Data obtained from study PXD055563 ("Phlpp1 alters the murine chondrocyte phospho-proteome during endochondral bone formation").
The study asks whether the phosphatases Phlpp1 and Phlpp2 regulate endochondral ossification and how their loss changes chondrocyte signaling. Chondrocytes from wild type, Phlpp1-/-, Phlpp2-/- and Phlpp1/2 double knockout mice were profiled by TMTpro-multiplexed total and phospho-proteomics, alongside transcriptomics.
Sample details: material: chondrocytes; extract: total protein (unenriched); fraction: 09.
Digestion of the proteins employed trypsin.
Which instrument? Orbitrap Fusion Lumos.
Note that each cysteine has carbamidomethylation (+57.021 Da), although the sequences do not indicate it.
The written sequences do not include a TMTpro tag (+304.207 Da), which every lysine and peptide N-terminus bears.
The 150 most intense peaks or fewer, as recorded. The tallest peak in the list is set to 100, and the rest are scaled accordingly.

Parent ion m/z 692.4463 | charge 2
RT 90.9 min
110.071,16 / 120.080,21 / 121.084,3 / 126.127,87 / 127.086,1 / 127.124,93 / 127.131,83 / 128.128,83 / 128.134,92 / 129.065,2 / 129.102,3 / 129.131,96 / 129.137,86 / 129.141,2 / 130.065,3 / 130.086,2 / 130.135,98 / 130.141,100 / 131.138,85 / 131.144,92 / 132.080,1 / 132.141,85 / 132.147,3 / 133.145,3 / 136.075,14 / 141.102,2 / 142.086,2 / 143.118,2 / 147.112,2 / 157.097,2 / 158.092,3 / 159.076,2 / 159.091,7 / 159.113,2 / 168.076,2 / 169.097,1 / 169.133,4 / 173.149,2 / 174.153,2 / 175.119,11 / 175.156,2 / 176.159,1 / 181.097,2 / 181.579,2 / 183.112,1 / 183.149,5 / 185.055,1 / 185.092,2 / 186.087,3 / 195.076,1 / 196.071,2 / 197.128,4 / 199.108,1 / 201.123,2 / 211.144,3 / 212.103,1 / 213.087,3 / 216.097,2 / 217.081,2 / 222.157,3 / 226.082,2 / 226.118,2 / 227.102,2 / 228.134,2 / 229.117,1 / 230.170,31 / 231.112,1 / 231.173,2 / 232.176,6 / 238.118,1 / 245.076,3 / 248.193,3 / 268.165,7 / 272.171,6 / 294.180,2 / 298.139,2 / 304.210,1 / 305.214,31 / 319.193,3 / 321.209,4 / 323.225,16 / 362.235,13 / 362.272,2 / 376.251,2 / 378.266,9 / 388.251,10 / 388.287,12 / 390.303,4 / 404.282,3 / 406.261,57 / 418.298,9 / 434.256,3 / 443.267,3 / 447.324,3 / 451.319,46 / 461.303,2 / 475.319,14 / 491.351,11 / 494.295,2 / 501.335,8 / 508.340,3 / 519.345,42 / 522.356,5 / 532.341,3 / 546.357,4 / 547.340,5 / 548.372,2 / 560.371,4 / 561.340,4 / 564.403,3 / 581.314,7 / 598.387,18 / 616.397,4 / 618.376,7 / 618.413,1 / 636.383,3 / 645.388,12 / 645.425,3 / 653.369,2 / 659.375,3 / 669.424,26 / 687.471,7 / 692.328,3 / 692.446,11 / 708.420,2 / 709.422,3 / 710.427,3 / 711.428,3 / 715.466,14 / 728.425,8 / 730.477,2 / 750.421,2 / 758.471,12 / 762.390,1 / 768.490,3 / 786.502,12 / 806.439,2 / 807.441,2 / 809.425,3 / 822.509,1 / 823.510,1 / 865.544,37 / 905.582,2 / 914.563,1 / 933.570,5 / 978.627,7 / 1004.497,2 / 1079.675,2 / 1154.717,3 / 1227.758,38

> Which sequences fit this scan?
1) TLPVAFK	0.99

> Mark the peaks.
- reporter, 130.141
- reporter, 130.135
- reporter, 129.131
- reporter, 127.124
- reporter, 128.134
- reporter, 131.144
- reporter, 126.127
- reporter, 129.137
- reporter, 132.141
- reporter, 131.138
- reporter, 127.131
- reporter, 128.128
- b1, 406.261
- y1, 451.319
- b2, 519.345
- y5, 865.544
- cleaved tag, 305.214
- y3, 669.424
- Imm-F, 120.080
- y2, 598.387
- b4, 715.466
- b5, 786.502
- a2, 491.351
- precursor(2+), 692.446
- a1, 378.266
- b2-18, 501.335
- PVA internal, 268.165
- y6, 978.627
- a4, 687.471
- LP-28 internal, 183.149
- b6, 933.570
- PV-28 internal, 169.133
- PV internal, 197.128
- b3, 616.397
- reporter, 132.147
- y4, 768.490
- LP internal, 211.144
- reporter, 133.145
- Imm-F+i, 121.084
- reporter, 129.141

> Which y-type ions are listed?
y1, y2, y3, y4, y5 and y6.